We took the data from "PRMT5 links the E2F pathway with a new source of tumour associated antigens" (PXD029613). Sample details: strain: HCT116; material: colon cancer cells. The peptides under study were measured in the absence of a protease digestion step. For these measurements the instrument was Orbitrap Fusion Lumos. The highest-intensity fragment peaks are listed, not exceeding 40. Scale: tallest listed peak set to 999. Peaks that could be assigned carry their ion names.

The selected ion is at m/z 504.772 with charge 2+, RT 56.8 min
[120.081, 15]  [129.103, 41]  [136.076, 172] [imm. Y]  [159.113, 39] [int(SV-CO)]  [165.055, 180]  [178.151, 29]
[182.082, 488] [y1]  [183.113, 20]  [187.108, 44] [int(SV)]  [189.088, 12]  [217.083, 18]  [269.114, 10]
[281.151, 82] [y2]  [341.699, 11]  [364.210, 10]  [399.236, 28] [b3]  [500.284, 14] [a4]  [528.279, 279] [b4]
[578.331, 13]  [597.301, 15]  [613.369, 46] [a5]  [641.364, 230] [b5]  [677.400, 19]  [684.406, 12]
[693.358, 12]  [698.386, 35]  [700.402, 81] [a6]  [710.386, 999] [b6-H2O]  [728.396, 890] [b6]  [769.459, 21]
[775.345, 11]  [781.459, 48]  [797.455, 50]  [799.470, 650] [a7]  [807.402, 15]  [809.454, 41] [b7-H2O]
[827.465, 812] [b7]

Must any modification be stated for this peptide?
Modifications to report: none.

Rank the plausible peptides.
RELEISVY [0.99]

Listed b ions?
b3, b4, b5, b6 and b7.

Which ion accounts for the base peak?
The peak at m/z 710.386 is assigned to b6-H2O, which represents the first 6 residues (RELEIS), charge 1+ after loss of water.

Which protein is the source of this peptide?
Serine/threonine-protein kinase N2 (PKN2, Q16513), residues 429 to 436.